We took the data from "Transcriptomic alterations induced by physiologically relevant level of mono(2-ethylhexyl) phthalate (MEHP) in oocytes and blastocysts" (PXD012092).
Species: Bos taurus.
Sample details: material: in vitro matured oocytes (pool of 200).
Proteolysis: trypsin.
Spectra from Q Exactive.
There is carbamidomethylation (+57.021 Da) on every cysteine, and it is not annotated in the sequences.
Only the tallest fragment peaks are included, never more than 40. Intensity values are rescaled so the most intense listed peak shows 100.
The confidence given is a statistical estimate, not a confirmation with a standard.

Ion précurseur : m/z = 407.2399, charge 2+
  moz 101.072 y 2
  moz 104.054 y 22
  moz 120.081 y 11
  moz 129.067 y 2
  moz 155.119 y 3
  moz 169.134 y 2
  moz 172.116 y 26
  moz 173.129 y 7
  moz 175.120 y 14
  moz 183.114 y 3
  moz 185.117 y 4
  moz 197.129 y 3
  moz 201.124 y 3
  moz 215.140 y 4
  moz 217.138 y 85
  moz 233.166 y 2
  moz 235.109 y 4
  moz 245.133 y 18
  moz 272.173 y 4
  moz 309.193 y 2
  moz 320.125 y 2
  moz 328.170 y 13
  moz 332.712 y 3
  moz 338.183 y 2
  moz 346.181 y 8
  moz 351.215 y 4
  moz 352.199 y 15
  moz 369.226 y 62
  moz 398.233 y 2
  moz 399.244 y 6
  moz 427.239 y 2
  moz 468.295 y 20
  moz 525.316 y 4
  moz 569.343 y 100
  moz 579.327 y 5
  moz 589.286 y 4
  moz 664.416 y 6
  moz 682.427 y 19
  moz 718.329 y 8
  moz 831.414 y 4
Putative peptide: MLTVPPR
Confidence in the match: 0.99
Also possible: none found
Chemical formula: C36H64N10O9S
Share of listed intensity explained: 82%
Cleavages seen: 6 of 6
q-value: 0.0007
Source protein: Major vault protein (MVP, Q3SYU9)
Taxon: Bos taurus
Measured neutral mass: 812.465 Da
Residues the ladder does not order: none
Ion assignments: {"569.343": "y5", "217.138": "a2", "369.226": "y3", "104.054": "imm M", "468.295": "y4", "682.427": "y6", "245.133": "b2", "352.199": "y3-NH3", "175.120": "y1", "328.170": "b3-H2O", "346.181": "b3", "173.129": "int. TV-CO", "664.416": "y6-H2O", "215.140": "int. LT", "351.215": "y3-H2O", "272.173": "y2", "201.124": "int. TV", "332.712": "y6-H2O++", "197.129": "int. VP", "183.114": "int. TV-H2O", "427.239": "b4-H2O", "169.134": "int. VP-CO", "398.233": "p-H2O++"}